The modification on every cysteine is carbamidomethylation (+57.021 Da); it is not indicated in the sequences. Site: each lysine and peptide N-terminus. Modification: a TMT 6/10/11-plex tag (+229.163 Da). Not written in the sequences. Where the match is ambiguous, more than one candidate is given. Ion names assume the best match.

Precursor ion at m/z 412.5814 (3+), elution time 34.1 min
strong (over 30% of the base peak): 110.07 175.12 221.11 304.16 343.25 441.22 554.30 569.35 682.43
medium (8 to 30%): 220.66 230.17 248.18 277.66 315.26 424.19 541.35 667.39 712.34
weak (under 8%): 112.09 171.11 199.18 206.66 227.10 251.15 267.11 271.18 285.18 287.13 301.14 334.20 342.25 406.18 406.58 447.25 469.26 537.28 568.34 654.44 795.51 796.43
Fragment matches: y1 +R at 175.12 | y2 +E at 304.16 | y3 +H at 441.22 | y3^2+ at 221.11 | y4 +L at 554.30 | y4^2+ at 277.66 | y5 +L at 667.39 | y5^2+ at 334.20 | y6 +E at 796.43 | y7^2+ +P at 447.25 | b1 +L at 343.25 | b3 +PE at 569.35 | b4 +L at 682.43 | b5 +L at 795.51 | y2-17 at 287.13 | y3-17 at 424.19 | y4-17 at 537.28 | a1 at 315.26 | a3 at 541.35 | a4 at 654.44 | p-18^3+ at 406.58 | int PE at 227.10 | int LH at 251.15 | int HE at 267.11 | immonium H at 110.07 | immonium R-17 at 112.09 | tag ion at 230.17
Candidate peptides:
* LPELLHER | 99%
Mods: only the fixed ones; Theoretical neutral mass: 1234.7237 Da; Share of listed intensity explained: 91%; Bond coverage: 7 of 7; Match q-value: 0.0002; From protein: Chaperone protein ClpB (clpB, A0ABX6NDD3); Position in protein: 574-581; Precursor neutral mass: 1234.722 Da; Stretches of unproven order: none

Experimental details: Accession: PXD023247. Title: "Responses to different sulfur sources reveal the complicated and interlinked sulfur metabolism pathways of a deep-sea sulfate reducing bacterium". Sample source (organism): Oceanidesulfovibrio marinus. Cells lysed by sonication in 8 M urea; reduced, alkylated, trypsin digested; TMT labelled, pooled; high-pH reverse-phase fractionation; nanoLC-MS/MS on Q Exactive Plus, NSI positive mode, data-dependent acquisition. The sample: run type: fraction series; strain: CS1; material: cells. Proteins were digested with trypsin. Run on Q Exactive Plus, fragmented with HCD.